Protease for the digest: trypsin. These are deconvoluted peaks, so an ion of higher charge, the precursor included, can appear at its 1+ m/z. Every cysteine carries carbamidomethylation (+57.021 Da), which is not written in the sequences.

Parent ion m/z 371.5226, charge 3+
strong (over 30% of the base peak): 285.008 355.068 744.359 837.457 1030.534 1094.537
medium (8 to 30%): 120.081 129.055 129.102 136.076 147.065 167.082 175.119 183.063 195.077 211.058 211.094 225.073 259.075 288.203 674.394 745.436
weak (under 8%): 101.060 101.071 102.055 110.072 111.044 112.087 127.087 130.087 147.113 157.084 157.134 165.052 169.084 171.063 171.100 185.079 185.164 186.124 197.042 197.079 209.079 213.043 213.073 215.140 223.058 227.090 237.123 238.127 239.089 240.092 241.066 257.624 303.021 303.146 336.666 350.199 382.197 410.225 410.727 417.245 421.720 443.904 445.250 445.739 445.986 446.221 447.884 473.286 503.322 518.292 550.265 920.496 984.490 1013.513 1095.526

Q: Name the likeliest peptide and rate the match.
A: QM[+15.9949]YRTEIR
Est. probability: 99%
Other possibilities: none in contention

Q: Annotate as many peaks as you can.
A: y(6) (837.46) | y(5) (674.39) | y(2) (288.20) | y(1) (175.12) | Y immonium (136.08) | b(2)-NH3 (259.08) | y(7)-CH4SO (920.50) | y(4) (518.29) | y(7) (984.49) | E immonium (102.06) | a(1) (101.07) | R-NH3 immonium (112.09) | y(3) (417.25) | y(6)-H2O++ (410.23) | internal-YRTE (550.27)

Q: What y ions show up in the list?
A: y1, y2, y3, y4, y5, y6 and y7.

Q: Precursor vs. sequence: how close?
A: Using the theoretical m/z of 371.5221, one obtains an error of +1.4 ppm.

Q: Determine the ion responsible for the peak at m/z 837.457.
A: Assignment for m/z 837.457: y(6), i.e. the last 6 residues (YRTEIR), charge 1+.

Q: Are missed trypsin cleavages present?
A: Yes, 1: after R4.